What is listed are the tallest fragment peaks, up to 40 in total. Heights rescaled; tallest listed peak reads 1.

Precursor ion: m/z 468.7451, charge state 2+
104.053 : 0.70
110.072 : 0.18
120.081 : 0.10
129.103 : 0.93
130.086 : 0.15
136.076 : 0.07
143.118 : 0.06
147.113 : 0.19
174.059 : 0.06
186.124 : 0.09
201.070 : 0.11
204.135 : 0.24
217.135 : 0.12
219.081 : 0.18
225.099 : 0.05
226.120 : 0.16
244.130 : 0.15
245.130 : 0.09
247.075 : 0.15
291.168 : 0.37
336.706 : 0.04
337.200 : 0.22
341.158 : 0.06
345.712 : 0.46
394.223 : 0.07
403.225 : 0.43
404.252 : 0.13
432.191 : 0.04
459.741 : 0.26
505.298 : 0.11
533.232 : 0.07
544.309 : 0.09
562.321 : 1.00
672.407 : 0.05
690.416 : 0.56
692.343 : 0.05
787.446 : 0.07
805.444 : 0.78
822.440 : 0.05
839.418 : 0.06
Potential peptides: {"MDKGTISGK": "99%"}
Elemental formula: C38H69N11O14S | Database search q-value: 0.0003 | Observed mass: 935.476 Da | Cleavage: one end was not made by the enzyme
Assigned peaks: 104.053 Imm-M; 129.103 y1-H2O; 130.086 y1-NH3; 147.113 y1; 186.124 y2-H2O; 204.135 y2; 219.081 a2; 244.130 int(DK); 247.075 b2; 291.168 y3; 336.706 y7-H2O++; 337.200 y7-NH3++; 345.712 y7++; 394.223 y8-H2O++; 403.225 y8++; 404.252 y4; 432.191 b4; 459.741 prec-H2O++; 505.298 y5; 544.309 y6-H2O; 562.321 y6; 672.407 y7-H2O; 690.416 y7; 805.444 y8

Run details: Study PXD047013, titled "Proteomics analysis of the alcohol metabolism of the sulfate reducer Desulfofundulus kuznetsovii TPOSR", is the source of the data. organism=Desulfofundulus sp. TPOSR. The sample: strain: TPOSR (DSM 110707); genome: GCF_011393055.1; material: cells; treatment: lactate (20 mM) as electron donor; time: mid-exponential phase. Digestion was done with trypsin. Precursors were fragmented using HCD; instrument: Orbitrap Exploris 480.